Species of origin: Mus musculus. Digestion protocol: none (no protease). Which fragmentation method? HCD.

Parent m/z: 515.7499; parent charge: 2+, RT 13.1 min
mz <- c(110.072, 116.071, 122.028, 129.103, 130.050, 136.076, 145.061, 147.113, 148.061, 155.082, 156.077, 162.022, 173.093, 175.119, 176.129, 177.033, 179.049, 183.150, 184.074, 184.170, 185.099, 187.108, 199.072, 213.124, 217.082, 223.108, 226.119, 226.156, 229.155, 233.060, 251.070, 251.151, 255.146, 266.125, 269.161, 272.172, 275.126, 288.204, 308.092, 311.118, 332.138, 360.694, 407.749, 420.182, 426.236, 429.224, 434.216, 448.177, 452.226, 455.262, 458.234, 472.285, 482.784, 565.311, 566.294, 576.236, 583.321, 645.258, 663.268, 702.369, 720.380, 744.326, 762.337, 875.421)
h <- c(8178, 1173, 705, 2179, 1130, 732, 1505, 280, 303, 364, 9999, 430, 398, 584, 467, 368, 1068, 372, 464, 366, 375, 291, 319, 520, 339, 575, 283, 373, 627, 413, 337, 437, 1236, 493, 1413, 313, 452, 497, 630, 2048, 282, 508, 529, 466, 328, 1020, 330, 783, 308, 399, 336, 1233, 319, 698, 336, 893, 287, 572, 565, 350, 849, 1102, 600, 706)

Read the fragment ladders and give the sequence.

A neutral mass of 1029.485 Da follows from the precursor at m/z 515.7499 with charge 2+.

Reading from the C-terminal end, the y series starts at water plus a proton (19.018):
y1 156.077: +137.059 = H
y2 269.161: +113.084 = L/I
y4 455.262: +186.101 = possibly S + V (order not shown)
y5 583.321: +128.059 = Q
y6 720.380: +137.059 = H
End of the y ladder to MH+: 310.11 = possibly F + Y, or M(+15.99) + Y (order not shown)

b series, read from the N-terminus, beginning at a proton (1.007):
b2 311.118: +310.111 = possibly M(+15.99) + Y (order not shown)
b3 448.177: +137.059 = H
b4 576.236: +128.059 = Q
b5 663.268: +87.032 = S
b6 762.337: +99.069 = V
b7 875.421: +113.084 = L/I
The gap from the last b ion to the whole peptide (MH+, less water) is 137.06, which corresponds to H

The steps fix <gap 310.111>HQSVLH, where a mass stands for residues that they leave open. Each L may be isoleucine.

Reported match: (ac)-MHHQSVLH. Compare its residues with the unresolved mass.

The gap of 310.111 is (ac)-MH, calculated 310.110.
Total: 1029.481 Da calculated, 1029.485 Da from the precursor.

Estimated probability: 0.99
Assignments:
* 156.077 = y1
* 269.161 = y2
* 455.262 = y4
* 583.321 = y5
* 720.380 = y6
* 360.694 = y6^2+
* 429.224 = y7^2+
* 311.118 = b2
* 448.177 = b3
* 576.236 = b4
* 663.268 = b5
* 332.138 = b5^2+
* 762.337 = b6
* 875.421 = b7
* 251.151 = y2-18
* 565.311 = y5-18
* 566.294 = y5-17
* 702.369 = y6-18
* 645.258 = b5-18
* 744.326 = b6-18
* 420.182 = a3
* 187.108 = SV internal
* 266.125 = HQ internal
* 275.126 = HH internal
* 452.226 = HQSV internal
* 110.072 = imm(H)